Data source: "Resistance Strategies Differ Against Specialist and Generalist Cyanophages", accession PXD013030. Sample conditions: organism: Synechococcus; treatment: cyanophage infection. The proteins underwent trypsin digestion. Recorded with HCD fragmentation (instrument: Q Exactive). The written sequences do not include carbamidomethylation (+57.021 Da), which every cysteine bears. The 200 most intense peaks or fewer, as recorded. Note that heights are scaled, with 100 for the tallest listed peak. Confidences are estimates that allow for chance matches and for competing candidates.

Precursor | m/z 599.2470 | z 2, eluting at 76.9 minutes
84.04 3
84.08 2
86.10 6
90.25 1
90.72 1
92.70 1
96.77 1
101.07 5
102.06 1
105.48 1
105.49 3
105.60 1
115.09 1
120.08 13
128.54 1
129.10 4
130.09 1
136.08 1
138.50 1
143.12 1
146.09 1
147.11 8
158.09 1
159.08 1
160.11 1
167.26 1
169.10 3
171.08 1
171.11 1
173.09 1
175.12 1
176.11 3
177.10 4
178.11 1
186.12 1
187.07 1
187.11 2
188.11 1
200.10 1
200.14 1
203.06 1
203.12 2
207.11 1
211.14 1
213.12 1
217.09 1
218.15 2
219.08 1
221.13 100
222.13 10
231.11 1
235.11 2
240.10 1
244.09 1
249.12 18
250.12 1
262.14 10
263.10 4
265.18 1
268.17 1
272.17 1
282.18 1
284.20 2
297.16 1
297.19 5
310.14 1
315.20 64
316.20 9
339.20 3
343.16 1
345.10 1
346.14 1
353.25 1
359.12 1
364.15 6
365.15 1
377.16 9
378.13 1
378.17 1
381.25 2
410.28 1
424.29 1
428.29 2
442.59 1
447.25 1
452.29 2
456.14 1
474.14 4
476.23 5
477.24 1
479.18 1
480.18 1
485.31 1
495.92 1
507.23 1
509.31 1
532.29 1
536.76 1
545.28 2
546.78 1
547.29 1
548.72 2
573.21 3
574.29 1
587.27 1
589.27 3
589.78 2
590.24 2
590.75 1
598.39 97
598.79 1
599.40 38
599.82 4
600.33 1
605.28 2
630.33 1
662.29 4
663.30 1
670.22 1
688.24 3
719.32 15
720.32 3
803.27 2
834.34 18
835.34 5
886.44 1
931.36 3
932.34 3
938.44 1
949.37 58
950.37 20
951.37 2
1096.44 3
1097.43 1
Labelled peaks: 147.11 (y1), 262.14 (y2), 377.16 (y3), 476.23 (y4), 605.28 (y5), 662.29 (y6), 719.32 (y7), 834.34 (y8), 949.37 (y9), 1096.44 (y10), 548.72 (y10 2+), 249.12 (b2), 364.15 (b3), 479.18 (b4), 129.10 (y1-H2O), 130.09 (y1-NH3), 587.27 (y5-H2O), 931.36 (y9-H2O), 932.34 (y9-NH3), 231.11 (b2-H2O), 346.14 (b3-H2O), 221.13 (a2), 590.24 (p-H2O 2+), 159.08 (internal-GE-CO), 187.07 (internal-GE), 235.11 (internal-FD-CO), 244.09 (internal-GGE), 263.10 (internal-FD), 343.16 (internal-GGEV), 345.10 (internal-DDGG), 359.12 (internal-DGGE), 378.13 (internal-FDD), 84.04 (E-H2O immonium), 84.08 (K-NH3 immonium), 102.06 (E immonium), 120.08 (F immonium), 222.13 (a2 M+1), 250.12 (b2 M+1), 365.15 (b3 M+1), 378.17 (y3 M+1), 477.24 (y4 M+1), 663.30 (y6 M+1), 720.32 (y7 M+1), 835.34 (y8 M+1), 950.37 (y9 M+1), 951.37 (y9 M+2)
Sequences that fit:
1. TFDDGGEVDDK - 0.99
Molecular formula: C49H72N12O23 | Error: -3.2 ppm | Explained intensity: 53% | Backbone bonds with an ion: 10 of 10 | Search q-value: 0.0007